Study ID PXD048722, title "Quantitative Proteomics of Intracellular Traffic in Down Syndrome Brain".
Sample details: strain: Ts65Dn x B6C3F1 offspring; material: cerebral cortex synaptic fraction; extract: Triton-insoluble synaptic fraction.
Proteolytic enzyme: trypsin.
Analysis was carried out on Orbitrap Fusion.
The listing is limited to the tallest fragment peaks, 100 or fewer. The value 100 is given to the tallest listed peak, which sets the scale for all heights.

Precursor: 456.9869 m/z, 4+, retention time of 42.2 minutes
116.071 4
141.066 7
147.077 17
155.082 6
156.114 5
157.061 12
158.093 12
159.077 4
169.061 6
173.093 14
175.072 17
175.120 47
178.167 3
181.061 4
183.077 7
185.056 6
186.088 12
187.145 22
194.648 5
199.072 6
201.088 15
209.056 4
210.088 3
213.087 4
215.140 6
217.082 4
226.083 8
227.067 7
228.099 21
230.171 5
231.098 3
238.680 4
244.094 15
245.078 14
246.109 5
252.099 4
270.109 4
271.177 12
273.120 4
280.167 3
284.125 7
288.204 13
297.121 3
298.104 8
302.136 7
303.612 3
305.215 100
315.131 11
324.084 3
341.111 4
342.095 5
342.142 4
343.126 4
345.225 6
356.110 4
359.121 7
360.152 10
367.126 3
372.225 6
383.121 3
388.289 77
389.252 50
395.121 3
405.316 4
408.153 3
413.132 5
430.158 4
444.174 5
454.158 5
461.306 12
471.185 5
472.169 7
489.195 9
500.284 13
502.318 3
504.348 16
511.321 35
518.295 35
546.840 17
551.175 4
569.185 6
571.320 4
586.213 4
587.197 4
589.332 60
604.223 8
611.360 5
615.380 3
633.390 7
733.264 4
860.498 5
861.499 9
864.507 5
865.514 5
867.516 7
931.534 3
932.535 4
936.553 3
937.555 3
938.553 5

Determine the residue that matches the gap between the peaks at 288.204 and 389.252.
For a gap of 101.048, the match is threonine (T), with residue mass 101.048.

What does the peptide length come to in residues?
The peptide is 14 residues long.

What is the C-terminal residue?
Arginine (R).

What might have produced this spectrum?
SSANEDEAK[TMTpro]AETIR (confidence 99%)

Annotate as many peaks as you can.
175.120: y1; 288.204: y2; 389.252: y3; 518.295: y4; 589.332: y5; 511.321: y6(2+); 546.840: y7(2+); 611.360: y8(2+); 175.072: b2; 246.109: b3; 360.152: b4; 489.195: b5; 604.223: b6; 733.264: b7; 158.093: y1-NH3; 271.177: y2-NH3; 372.225: y3-NH3; 500.284: y4-H2O; 571.320: y5-H2O; 502.318: y6-H2O(2+); 157.061: b2-H2O; 228.099: b3-H2O; 342.142: b4-H2O; 343.126: b4-NH3; 471.185: b5-H2O; 472.169: b5-NH3; 586.213: b6-H2O; 587.197: b6-NH3; 147.077: a2; 141.066: internal SA-H2O; 159.077: internal SA; 173.093: internal EA-CO; 183.077: internal EA-H2O; 186.088: internal AN; 187.145: internal TI-CO; 201.088: internal EA; 213.087: internal ET-H2O; 215.140: internal TI; 217.082: internal ED-CO; 226.083: internal NE-H2O; 227.067: internal ED-H2O; 231.098: internal ET; 244.094: internal NE; 245.078: internal ED; 273.120: internal SAN; 284.125: internal AET-H2O; 297.121: internal ANE-H2O; 302.136: internal AET; 315.131: internal ANE; 341.111: internal NED-H2O; 359.121: internal NED; 430.158: internal ANED; 504.348: internal AK[TMTpro]; 615.380: internal EAK[TMTpro]-H2O; 633.390: internal EAK[TMTpro]; 305.215: cleaved tag

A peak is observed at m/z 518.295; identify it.
The peak at m/z 518.295 is assigned to y4, which represents the last 4 residues (ETIR), charge 1+.

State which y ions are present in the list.
y1, y2, y3, y4, y5, y6, y7 and y8.

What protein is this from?
Synapsin-2 (Syn2, Q64332), residues 561 to 574.

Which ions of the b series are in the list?
b2, b3, b4, b5, b6 and b7.